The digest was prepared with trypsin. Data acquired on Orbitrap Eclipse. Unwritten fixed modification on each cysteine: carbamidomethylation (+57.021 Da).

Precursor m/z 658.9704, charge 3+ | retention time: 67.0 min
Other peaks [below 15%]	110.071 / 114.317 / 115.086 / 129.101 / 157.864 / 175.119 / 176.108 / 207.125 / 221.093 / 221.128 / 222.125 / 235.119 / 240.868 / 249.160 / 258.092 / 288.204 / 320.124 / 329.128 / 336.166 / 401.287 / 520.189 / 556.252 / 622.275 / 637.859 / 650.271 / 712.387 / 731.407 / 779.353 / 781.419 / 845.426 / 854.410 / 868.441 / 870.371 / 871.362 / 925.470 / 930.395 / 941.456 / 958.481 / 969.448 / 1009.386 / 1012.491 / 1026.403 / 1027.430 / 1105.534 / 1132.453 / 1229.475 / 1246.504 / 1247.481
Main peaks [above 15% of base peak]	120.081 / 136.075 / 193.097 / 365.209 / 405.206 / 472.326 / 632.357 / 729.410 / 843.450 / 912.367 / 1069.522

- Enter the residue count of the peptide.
  17 residues.

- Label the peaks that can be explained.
  175.119: y(1); 288.204: y(2); 401.287: y(3); 472.326: y(4); 632.357: y(5); 729.410: y(6); 365.209: y(6)²⁺; 843.450: y(7); 958.481: y(8); 221.093: b(2); 556.252: b(5); 870.371: b(8); 1132.453: b(10); 1246.504: b(11); 712.387: y(6)-NH3; 941.456: y(8)-NH3; 1229.475: b(11)-NH3; 193.097: a(2); 207.125: internal PH-CO; 235.119: internal PH; 258.092: internal PC; 329.128: internal PCA; 336.166: internal PHT; 520.189: internal PCFD; 650.271: internal PHTGPC; 110.071: immonium H; 120.081: immonium F; 136.075: immonium Y

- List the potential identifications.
  GYPHTGPCFDNPCAILR
Assignment confidence: 99%
Runners-up: -

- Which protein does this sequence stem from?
  poly(ADP-ribose) glycohydrolase (TGME49_280380, A0A125YTH0), residues 34 to 50.

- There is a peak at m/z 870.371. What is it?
  Ion: b(8). m/z: 870.371. Corresponds to the first 8 residues (GYPHTGPC), charge 1+.

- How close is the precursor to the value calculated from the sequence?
  We calculate m/z 658.9698, so the error is +0.9 ppm.

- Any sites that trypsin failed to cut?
  It has none.